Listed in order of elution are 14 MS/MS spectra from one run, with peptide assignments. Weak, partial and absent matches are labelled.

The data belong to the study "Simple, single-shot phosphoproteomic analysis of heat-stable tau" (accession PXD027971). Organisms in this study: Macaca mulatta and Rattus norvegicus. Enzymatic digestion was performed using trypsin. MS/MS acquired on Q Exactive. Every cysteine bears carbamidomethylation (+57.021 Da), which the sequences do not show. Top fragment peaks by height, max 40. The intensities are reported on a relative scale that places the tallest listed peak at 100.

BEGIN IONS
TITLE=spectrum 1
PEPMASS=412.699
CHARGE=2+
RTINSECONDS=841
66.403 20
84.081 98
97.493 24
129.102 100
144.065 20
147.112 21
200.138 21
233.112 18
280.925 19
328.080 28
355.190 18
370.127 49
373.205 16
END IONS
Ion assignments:
m/z 129.102: y1-H2O
m/z 84.081: imm. K-NH3
m/z 200.138: b2
m/z 147.112: y1
m/z 373.205: y3
Top candidate: KAAT(ph)PEK
Certainty: strong, 90%
Not ruled out: none in contention
PTMs: phosphorylation on T4
Bond coverage: 3 of 6
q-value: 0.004
Stretches of unproven order: K1-A2, A3-T4, P5-E6

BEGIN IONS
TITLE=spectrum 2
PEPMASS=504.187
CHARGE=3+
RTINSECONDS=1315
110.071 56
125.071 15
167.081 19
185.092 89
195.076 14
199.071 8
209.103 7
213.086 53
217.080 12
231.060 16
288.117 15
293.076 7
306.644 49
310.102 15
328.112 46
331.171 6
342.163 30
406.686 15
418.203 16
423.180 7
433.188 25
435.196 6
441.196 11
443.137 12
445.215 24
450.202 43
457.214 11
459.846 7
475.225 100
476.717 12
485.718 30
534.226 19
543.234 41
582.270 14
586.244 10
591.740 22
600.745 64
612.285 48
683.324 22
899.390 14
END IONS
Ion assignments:
m/z 475.225: y5-H3PO4
m/z 185.092: a2
m/z 600.745: y12-H3PO4(2+)
m/z 110.071: imm. H
m/z 213.086: b2
m/z 306.644: y6-H3PO4(2+)
m/z 612.285: y6-H3PO4
m/z 328.112: b3
m/z 450.202: y9-H3PO4(2+)
m/z 543.234: y11-H3PO4(2+)
m/z 485.718: y10-H3PO4(2+)
m/z 342.163: y7-H3PO4(2+)
m/z 683.324: y7-H3PO4
m/z 231.060: internal DD
m/z 418.203: y4-H3PO4
m/z 406.686: y8-H3PO4(2+)
m/z 310.102: b3-H2O
m/z 288.117: internal ASE
m/z 899.390: y9-H3PO4
m/z 195.076: b2-H2O
m/z 443.137: b4
m/z 217.080: internal SE
m/z 199.071: internal SE-H2O
m/z 209.103: internal AH
m/z 331.171: y3-H3PO4
Top candidate: DPDDASEAHGSSS(ph)R
Certainty: weak, 60%
Not ruled out: DPDDASEAHGSS(ph)SR, very weak, 25%; DPDDASEAHGS(ph)SSR, very weak, 15%

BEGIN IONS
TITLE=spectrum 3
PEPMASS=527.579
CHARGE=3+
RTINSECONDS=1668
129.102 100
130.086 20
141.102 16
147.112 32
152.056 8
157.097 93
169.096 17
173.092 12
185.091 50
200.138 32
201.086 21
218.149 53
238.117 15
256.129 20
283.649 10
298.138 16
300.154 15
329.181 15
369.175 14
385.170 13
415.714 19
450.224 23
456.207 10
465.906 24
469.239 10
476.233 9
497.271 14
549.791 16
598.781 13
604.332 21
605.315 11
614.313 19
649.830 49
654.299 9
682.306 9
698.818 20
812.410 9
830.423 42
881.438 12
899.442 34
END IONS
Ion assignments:
m/z 129.102: y1-H2O
m/z 157.097: a2
m/z 218.149: y2
m/z 185.091: b2
m/z 649.830: y12-H3PO4(2+)
m/z 830.423: y7
m/z 899.442: y8-H3PO4
m/z 147.112: y1
m/z 200.138: y2-H2O
m/z 450.224: y8-H3PO4(2+)
m/z 604.332: y5
m/z 201.086: internal AE
m/z 130.086: y1-NH3
m/z 698.818: y12(2+)
m/z 256.129: b3
m/z 614.313: y11-H3PO4(2+)
m/z 415.714: y7(2+)
m/z 169.096: internal PA
m/z 298.138: internal PAE
m/z 549.791: y10-H3PO4(2+)
m/z 141.102: internal PA-CO
m/z 329.181: y3-H2O
m/z 238.117: b3-H2O
m/z 369.175: internal PAEA
m/z 497.271: internal PAEAK
m/z 598.781: y10(2+)
m/z 385.170: b4
m/z 173.092: internal AE-CO
m/z 456.207: b5
m/z 283.649: b6-H2O(2+)
m/z 654.299: y11-H2O(2+)
m/z 812.410: y7-H2O
m/z 476.233: y4
Top candidate: SPAEAKS(ph)PEKEEAK
Certainty: very strong, 99%
Not ruled out: none in contention
PTMs: phosphorylation on S7
Bond coverage: 9 of 13
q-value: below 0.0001
Stretches of unproven order: S1-P2, K6-S7, P8-E9

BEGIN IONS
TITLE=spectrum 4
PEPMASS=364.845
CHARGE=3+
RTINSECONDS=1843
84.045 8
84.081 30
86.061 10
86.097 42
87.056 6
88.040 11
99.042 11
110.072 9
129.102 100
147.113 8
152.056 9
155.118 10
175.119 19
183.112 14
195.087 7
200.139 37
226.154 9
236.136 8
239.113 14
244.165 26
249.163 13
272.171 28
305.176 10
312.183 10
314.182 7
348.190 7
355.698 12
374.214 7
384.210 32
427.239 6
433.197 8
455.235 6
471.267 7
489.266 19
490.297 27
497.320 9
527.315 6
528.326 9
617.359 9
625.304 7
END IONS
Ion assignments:
m/z 86.097: imm. L/I
m/z 200.139: a2
m/z 384.210: y8-H3PO4(2+)
m/z 84.081: imm. K-NH3
m/z 272.171: y2
m/z 175.119: y1
m/z 249.163: y4(2+)
m/z 355.698: y7-H3PO4(2+)
m/z 312.183: y6-H3PO4(2+)
m/z 497.320: y4
m/z 433.197: y8(2+)
m/z 87.056: a1
Top candidate: NLGSGS(ph)PKPR
Certainty: strong, 90%
Not ruled out: NLGS(ph)GSPKPR, very weak, 10%
PTMs: phosphorylation on S6
Bond coverage: 4 of 9
Stretches of unproven order: N1-L2, G3-S6, P7-K8

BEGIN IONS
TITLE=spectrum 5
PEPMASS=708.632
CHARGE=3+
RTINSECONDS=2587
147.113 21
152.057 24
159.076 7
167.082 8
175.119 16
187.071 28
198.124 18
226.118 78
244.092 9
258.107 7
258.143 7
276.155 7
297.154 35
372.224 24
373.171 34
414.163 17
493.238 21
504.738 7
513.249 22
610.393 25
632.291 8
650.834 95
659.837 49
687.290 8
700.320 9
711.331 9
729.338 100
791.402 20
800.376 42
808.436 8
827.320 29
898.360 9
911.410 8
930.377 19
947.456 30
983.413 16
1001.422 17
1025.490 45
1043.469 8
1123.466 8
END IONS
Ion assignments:
m/z 729.338: y7-H3PO4
m/z 226.118: internal PQ
m/z 1025.490: y10-H3PO4
m/z 800.376: y8-H3PO4
m/z 297.154: internal APQ
m/z 373.171: internal AATE
m/z 827.320: y7
m/z 187.071: b2
m/z 513.249: y10-H3PO4(2+)
m/z 147.113: y1
m/z 930.377: b10
m/z 198.124: internal PQ-CO
m/z 414.163: y7(2+)
m/z 1001.422: b11
m/z 983.413: b11-H2O
m/z 898.360: y8
m/z 244.092: b3
m/z 1123.466: y10
m/z 632.291: y6-H3PO4
m/z 276.155: y2
m/z 159.076: a2
m/z 258.143: y2-H2O
m/z 258.107: internal EQ
Top candidate: GEGDAATEQAAPQAPAS(ph)SEEK
Certainty: weak, 45%
Not ruled out: GEGDAATEQAAPQAPASS(ph)EEK, weak, 40%

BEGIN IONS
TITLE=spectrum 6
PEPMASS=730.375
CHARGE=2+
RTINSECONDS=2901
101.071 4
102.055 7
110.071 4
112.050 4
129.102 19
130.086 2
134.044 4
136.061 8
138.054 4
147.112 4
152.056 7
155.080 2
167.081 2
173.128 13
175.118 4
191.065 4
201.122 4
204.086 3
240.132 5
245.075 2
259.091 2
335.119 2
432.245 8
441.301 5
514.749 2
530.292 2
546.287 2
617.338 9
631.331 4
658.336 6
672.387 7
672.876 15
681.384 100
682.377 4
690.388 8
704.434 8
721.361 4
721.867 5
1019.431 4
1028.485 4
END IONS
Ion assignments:
m/z 681.384: precursor-H3PO4(2+)
m/z 129.102: y1-H2O
m/z 617.338: y11-H3PO4(2+)
m/z 432.245: y4
m/z 704.434: b6-H3PO4
m/z 102.055: imm. E
m/z 658.336: y6
m/z 441.301: b3
m/z 721.867: precursor-NH3(2+)
m/z 721.361: precursor-H2O(2+)
m/z 147.112: y1
m/z 1019.431: y9
m/z 1028.485: b8
m/z 514.749: b8(2+)
m/z 130.086: y1-NH3
Top candidate: KRRPPS(ph)PEPSTK
Certainty: strong, 90%
Not ruled out: none in contention
PTMs: phosphorylation on S6
Bond coverage: 4 of 11
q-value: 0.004
Stretches of unproven order: K1-R3, P4-S6, P7-E8, P9-T11

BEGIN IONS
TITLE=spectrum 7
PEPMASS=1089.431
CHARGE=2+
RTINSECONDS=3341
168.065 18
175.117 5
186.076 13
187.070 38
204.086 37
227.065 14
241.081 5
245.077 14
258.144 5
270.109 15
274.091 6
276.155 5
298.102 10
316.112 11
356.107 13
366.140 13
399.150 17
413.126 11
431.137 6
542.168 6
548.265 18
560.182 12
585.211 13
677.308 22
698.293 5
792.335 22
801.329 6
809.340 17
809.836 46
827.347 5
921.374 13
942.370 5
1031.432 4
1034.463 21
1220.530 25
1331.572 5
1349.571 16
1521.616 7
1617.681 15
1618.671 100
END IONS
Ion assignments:
m/z 1618.671: y15 iso1
m/z 809.836: y15(2+) iso1
m/z 677.308: y6
m/z 792.335: y7
m/z 1034.463: y9
m/z 548.265: y5
m/z 809.340: y15(2+)
m/z 399.150: internal EPGD
m/z 270.109: internal PGD
m/z 1617.681: y15
m/z 227.065: b2-H2O
m/z 245.077: b2
m/z 921.374: y8
m/z 356.107: b3-H2O
m/z 560.182: b5
m/z 413.126: b4-H2O
m/z 316.112: internal EGE
m/z 298.102: internal EGE-H2O
m/z 542.168: b5-H2O
m/z 431.137: b4
m/z 258.144: y2-H2O
m/z 276.155: y2
Top candidate: EDEGEPGDEGQLEDEGSQEK with an M+1 precursor
Certainty: strong, 90%
Not ruled out: none in contention
PTMs: none
Bond coverage: 9 of 19
Stretches of unproven order: E1-D2, E3-G4, P6-Q11, G16-Q18, E19-K20

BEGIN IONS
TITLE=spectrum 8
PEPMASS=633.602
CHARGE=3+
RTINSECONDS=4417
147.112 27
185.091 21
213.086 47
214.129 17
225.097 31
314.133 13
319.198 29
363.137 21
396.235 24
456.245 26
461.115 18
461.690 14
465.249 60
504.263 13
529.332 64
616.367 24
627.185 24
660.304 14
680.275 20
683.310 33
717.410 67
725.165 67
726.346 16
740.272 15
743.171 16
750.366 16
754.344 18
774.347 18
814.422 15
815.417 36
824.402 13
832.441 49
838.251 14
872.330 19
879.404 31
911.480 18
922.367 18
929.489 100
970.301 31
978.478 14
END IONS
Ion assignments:
m/z 929.489: y9
m/z 717.410: y7
m/z 725.165: b6-H2O
m/z 529.332: y5
m/z 465.249: y9(2+)
m/z 832.441: y8
m/z 213.086: internal PD
m/z 815.417: y8-NH3
m/z 970.301: b8
m/z 225.097: b2
m/z 319.198: y3
m/z 147.112: y1
m/z 456.245: y9-H2O(2+)
m/z 616.367: y6
m/z 185.091: internal PS
m/z 872.330: b8-H3PO4
m/z 461.115: b4-H3PO4
m/z 911.480: y9-H2O
m/z 743.171: b6
m/z 814.422: y8-H2O
m/z 838.251: b7-H2O
m/z 314.133: internal PDT
Top candidate: SHS(ph)S(ph)PSLNPDTSPITAK
Certainty: strong, 90%
Not ruled out: none in contention
PTMs: phosphorylation on S3 and phosphorylation on S4
Bond coverage: 9 of 16
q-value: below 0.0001
Stretches of unproven order: S1-H2, S3-S6, L7-N8, P13-I14, T15-A16

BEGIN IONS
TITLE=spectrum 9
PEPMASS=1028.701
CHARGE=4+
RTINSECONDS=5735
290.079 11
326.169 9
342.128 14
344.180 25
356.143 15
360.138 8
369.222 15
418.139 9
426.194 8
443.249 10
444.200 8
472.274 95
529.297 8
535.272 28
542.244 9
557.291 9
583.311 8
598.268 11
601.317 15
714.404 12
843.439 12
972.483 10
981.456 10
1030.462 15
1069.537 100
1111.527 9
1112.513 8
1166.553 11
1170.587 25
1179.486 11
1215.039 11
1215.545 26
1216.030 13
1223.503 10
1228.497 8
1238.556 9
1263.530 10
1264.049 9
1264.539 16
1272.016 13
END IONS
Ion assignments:
m/z 1069.537: y9
m/z 472.274: y4
m/z 535.272: y9(2+)
m/z 1170.587: y10
m/z 356.143: internal PEE
m/z 601.317: y5
m/z 342.128: b3-H2O
m/z 714.404: y6
m/z 843.439: y7
m/z 290.079: internal EC
m/z 598.268: internal PEELE
m/z 972.483: y8
m/z 1111.527: b11-H3PO4
m/z 326.169: internal EPV
m/z 542.244: b5-H2O
m/z 418.139: internal CEQ
m/z 583.311: y5-H2O
m/z 360.138: b3
Top candidate: ETEVTKGPAES(ph)PDEGITTTEGEGECEQTPEELEPVEK
Certainty: weak, 60%
Not ruled out: ETEVT(ph)KGPAESPDEGITTTEGEGECEQTPEELEPVEK, very weak, 10%; ETEVTKGPAESPDEGIT(ph)TTEGEGECEQTPEELEPVEK, very weak, 5%; ETEVTKGPAESPDEGITTT(ph)EGEGECEQTPEELEPVEK, very weak, 5%

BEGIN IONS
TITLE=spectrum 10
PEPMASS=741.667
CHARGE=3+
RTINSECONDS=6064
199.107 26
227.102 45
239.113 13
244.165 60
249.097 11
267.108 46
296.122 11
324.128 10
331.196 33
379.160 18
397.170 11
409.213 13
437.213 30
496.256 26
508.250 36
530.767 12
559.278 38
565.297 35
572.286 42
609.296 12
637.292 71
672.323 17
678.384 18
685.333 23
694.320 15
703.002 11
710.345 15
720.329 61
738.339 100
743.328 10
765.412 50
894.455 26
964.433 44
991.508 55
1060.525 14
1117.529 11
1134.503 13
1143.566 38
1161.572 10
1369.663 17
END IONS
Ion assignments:
m/z 738.339: b7
m/z 637.292: b6
m/z 720.329: b7-H2O
m/z 244.165: y2
m/z 991.508: y9
m/z 765.412: y7
m/z 267.108: b2
m/z 227.102: internal PE
m/z 964.433: b9
m/z 508.250: b5
m/z 565.297: y5
m/z 331.196: y3
m/z 437.213: b4
m/z 496.256: y9(2+)
m/z 199.107: internal TP
m/z 894.455: y8
m/z 678.384: y6
m/z 710.345: a7
m/z 1060.525: y10-H3PO4
m/z 1134.503: b11-H3PO4
m/z 239.113: a2
m/z 530.767: y10-H3PO4(2+)
m/z 609.296: a6
m/z 249.097: b2-H2O
m/z 324.128: b3
m/z 1161.572: y11-H3PO4
m/z 743.328: y13(2+)
Top candidate: HEGLAETPETS(ph)PESLSFSPK
Certainty: very strong, 99%
Not ruled out: none in contention
PTMs: phosphorylation on S11
Bond coverage: 14 of 19
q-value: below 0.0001
Stretches of unproven order: H1-E2, P8-E9, T10-S11, S16-F17, P19-K20

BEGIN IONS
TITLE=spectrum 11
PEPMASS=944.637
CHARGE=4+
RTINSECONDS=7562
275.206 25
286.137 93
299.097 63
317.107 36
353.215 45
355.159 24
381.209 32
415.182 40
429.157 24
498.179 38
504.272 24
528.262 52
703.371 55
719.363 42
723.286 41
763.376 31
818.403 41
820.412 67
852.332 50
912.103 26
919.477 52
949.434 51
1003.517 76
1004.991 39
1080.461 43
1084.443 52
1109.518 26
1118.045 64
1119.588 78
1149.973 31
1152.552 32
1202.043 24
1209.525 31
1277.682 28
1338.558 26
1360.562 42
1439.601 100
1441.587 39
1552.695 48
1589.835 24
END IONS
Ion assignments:
m/z 1439.601: y12
m/z 286.137: b3
m/z 703.371: y6
m/z 1084.443: y19(2+)
m/z 528.262: b5
m/z 949.434: y8
m/z 1552.695: y13
m/z 1080.461: y9
m/z 818.403: y7
m/z 381.209: b4-H2O
m/z 1149.973: y20(2+)
m/z 1209.525: y10
m/z 1338.558: y11
m/z 275.206: y2
m/z 429.157: internal PDTD
m/z 355.159: internal PQE
m/z 504.272: y4
Top candidate: EGVIEPDTDS(ph)PQEMGDENAEITEEMMDQANDKK
Certainty: moderate, 80%
Not ruled out: EGVIEPDT(ph)DSPQEMGDENAEITEEMMDQANDKK, very weak, 10%

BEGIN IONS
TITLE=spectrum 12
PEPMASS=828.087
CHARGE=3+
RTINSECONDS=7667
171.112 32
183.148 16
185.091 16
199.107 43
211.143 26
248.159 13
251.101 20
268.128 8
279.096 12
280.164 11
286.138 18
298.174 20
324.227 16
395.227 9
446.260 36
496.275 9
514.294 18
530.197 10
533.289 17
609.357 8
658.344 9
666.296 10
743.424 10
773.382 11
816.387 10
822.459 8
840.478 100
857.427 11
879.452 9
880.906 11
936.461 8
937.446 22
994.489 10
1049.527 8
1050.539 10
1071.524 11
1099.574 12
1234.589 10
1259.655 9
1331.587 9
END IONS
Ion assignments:
m/z 840.478: y8
m/z 199.107: b2
m/z 446.260: y4
m/z 171.112: a2
m/z 211.143: internal PL
m/z 937.446: y17(2+)
m/z 298.174: internal SPL
m/z 286.138: b3
m/z 533.289: y5
m/z 183.148: internal PL-CO
m/z 324.227: internal PLI
m/z 185.091: internal PS
m/z 248.159: y2
m/z 880.906: y16(2+)
m/z 280.164: internal SPL-H2O
m/z 743.424: y7
m/z 1050.539: y19(2+)
m/z 816.387: y15(2+)
m/z 496.275: b5
m/z 395.227: internal PSPL
m/z 609.357: b6
m/z 822.459: y8-H2O
m/z 268.128: b3-H2O
Top candidate: TPSPLILEGTIEHSS(ph)PPLSPTTK
Certainty: moderate, 80%
Not ruled out: TPSPLILEGTIEHS(ph)SPPLSPTTK, very weak, 15%

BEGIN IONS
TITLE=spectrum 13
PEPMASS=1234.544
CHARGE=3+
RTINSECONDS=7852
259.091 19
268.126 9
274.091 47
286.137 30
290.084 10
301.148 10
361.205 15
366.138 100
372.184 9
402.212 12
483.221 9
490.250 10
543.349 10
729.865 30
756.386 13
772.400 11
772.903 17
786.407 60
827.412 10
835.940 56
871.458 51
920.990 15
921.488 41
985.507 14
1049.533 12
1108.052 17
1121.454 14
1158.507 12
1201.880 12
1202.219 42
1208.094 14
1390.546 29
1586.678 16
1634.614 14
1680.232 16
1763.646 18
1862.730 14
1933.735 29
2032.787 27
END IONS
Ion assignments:
m/z 786.407: b15(2+)
m/z 835.940: b16(2+)
m/z 871.458: b17(2+)
m/z 1202.219: precursor-H3PO4(3+) iso1
m/z 729.865: b14(2+)
m/z 1390.546: y12-H3PO4
m/z 1933.735: y17-H3PO4
m/z 259.091: internal EE
m/z 1763.646: y15-H3PO4
m/z 361.205: y3
m/z 920.990: b18(2+)
m/z 1634.614: y14-H3PO4
m/z 1121.454: y9
m/z 1862.730: y16-H3PO4
m/z 985.507: b19(2+)
m/z 1201.880: precursor-H3PO4(3+)
m/z 402.212: b3
m/z 490.250: y4
m/z 301.148: y5-H2O(2+)
Top candidate: LKCGSGPVHISGQHLVAVEEDAES(ph)EDEEEEDVK
Certainty: strong, 90%
Not ruled out: none in contention
PTMs: phosphorylation on S24
Bond coverage: 10 of 32
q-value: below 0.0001
Stretches of unproven order: L1-C3, G4-H14, E20-S24, E25-E29, D31-K33

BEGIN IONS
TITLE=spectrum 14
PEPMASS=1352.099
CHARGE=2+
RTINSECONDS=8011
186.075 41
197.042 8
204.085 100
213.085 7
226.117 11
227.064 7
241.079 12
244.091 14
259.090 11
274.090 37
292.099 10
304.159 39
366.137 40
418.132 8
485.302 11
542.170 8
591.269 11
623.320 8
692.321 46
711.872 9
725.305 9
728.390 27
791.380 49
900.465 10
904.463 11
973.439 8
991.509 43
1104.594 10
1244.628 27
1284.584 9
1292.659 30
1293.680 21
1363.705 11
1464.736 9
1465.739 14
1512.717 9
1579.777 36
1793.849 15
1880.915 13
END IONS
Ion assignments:
m/z 791.380: y7
m/z 692.321: y6
m/z 991.509: y9
m/z 304.159: y2
m/z 1579.777: y15
m/z 1292.659: y12
m/z 1793.849: y17
m/z 1465.739: y14 iso1
m/z 1880.915: y18
m/z 591.269: y5
m/z 1363.705: y13
m/z 904.463: y8
m/z 1104.594: y10
m/z 1464.736: y14
m/z 725.305: b7-H3PO4
Top candidate: DNSIS(ph)PESDVDTASTISLVTGETER
Certainty: moderate, 75%
Not ruled out: DNS(ph)ISPESDVDTASTISLVTGETER, very weak, 25%
Protein's organism: Macaca mulatta